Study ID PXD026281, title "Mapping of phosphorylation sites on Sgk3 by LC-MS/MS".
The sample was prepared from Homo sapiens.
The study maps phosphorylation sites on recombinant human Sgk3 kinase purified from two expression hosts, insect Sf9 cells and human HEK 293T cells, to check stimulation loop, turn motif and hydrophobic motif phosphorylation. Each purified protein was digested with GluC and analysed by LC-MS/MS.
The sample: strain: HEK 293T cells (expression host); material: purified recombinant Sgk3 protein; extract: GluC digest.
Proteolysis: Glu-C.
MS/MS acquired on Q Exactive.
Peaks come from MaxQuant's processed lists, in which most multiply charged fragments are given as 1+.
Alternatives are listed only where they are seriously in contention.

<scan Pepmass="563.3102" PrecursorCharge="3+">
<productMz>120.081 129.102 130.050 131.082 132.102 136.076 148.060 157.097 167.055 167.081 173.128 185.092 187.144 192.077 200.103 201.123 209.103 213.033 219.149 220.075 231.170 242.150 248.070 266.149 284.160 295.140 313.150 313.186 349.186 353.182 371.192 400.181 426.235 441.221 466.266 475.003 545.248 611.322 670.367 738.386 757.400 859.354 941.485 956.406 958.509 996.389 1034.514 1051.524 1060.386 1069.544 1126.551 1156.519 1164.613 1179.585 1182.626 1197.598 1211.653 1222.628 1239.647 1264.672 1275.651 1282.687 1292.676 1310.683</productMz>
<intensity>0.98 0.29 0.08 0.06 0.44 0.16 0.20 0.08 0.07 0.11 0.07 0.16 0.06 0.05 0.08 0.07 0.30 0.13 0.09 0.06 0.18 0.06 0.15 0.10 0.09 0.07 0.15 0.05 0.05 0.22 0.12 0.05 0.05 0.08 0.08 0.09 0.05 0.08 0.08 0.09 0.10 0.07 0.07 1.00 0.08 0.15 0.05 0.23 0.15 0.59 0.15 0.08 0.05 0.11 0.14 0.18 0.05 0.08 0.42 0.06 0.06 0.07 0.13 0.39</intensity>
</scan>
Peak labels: 132.102 -> y1 +L, 231.170 -> y2 +V, 209.103 -> b2 +AH, 670.367 -> b6, 757.400 -> b7 +S, 941.485 -> b9 +PS, 1069.544 -> b10 +Q, 1182.626 -> b11 +I, 1239.647 -> b12 +G, 1310.683 -> b13 +A, 1051.524 -> b10-H2O, 1164.613 -> b11-H2O, 1222.628 -> b12-NH3, 611.322 -> b12-H2O^2+, 1292.676 -> b13-H2O, 1211.653 -> a12, 1282.687 -> a13, 157.097 -> SP-CO internal, 167.081 -> SP-H2O internal, 185.092 -> SP internal, 242.150 -> QI internal, 295.140 -> PSQ-H2O internal, 313.150 -> PSQ internal, 400.181 -> SPSQ internal, 426.235 -> PSQI internal, 120.081 -> immonium F, 136.076 -> immonium Y
Rank 1: AHGKLYSPSQIGAFVL
Confidence: high, 99%
Monoisotopic mass: 1686.9093 Da | Matched intensity: 53% | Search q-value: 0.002 | From protein: Stress-70 protein, mitochondrial (HSPA9, P38646) | Position in protein: 156-171 | Observed mass: 1686.909 Da